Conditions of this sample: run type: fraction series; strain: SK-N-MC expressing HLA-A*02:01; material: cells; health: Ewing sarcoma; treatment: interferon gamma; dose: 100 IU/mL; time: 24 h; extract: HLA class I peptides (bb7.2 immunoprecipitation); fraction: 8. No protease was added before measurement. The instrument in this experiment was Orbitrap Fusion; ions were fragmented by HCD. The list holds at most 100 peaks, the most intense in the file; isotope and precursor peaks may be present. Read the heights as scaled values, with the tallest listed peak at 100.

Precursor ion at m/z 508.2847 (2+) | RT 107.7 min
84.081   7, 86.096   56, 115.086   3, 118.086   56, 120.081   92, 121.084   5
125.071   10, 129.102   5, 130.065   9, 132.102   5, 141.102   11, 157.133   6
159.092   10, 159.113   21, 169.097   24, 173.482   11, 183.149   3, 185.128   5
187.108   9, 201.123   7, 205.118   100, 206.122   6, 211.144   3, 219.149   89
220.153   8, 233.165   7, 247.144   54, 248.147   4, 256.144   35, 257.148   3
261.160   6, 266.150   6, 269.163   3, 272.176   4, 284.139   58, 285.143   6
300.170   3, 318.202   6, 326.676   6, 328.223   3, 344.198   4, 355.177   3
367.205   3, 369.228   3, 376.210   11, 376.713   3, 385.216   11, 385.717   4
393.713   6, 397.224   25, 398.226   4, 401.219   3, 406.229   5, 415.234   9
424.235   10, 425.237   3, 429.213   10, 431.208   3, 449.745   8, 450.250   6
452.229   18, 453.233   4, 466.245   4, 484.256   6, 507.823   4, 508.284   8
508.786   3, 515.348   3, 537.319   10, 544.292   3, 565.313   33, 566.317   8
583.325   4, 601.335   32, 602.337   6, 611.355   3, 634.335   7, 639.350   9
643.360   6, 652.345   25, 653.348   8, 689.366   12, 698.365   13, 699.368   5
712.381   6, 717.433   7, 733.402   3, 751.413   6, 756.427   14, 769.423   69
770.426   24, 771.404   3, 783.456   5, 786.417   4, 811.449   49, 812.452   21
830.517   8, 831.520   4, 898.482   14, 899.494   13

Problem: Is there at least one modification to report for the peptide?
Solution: No, none to report.

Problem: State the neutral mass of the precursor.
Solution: 1014.555 Da, calculated as (m/z − 1.00728) × 2.

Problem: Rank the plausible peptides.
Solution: FVPAPWLSV
Assignment confidence: high
Alternative assignments: none close

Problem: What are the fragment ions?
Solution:
86.10: Imm-L/I
118.09: y_1
120.08: Imm-F
121.08: Imm-F+i
141.10: int. PA-CO
159.09: Imm-W
169.10: int. PA
187.11: y_2-H2O
201.12: int. LS
205.12: y_2
206.12: y_2+i
219.15: a_2
220.15: a_2+i
247.14: b_2
248.15: b_2+i
256.14: int. PW-CO
257.15: int. PW-CO+i
266.15: int. PAP
272.18: int. WL-CO
284.14: int. PW
285.14: int. PW+i
300.17: int. WL
318.20: y_3
344.20: b_3
355.18: int. APW
397.22: b_4-H2O
398.23: b_4-H2O+i
415.23: b_4
452.23: int. PAPW
453.23: int. PAPW+i
484.26: int. PWLS
508.28: parent(2+)
508.79: parent(2+)+i
565.31: int. PAPWL
566.32: int. PAPWL+i
583.33: y_5-H2O
601.34: y_5
602.34: y_5+i
652.35: int. PAPWLS
653.35: int. PAPWLS+i
698.37: b_6
699.37: b_6+i
751.41: y_7-H2O
769.42: y_7
770.43: y_7+i
783.46: a_7
811.45: b_7
812.45: b_7+i
898.48: b_8

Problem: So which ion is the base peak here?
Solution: The ion y_2 accounts for m/z 205.118: the last 2 residues (SV), charge 1+.

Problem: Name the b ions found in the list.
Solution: b2, b3, b4, b6, b7 and b8.

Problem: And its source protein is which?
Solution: AP-2 complex subunit alpha-1 (AP2A1, O95782), residues 251 to 259 (not unique: other genes encoding it, 1).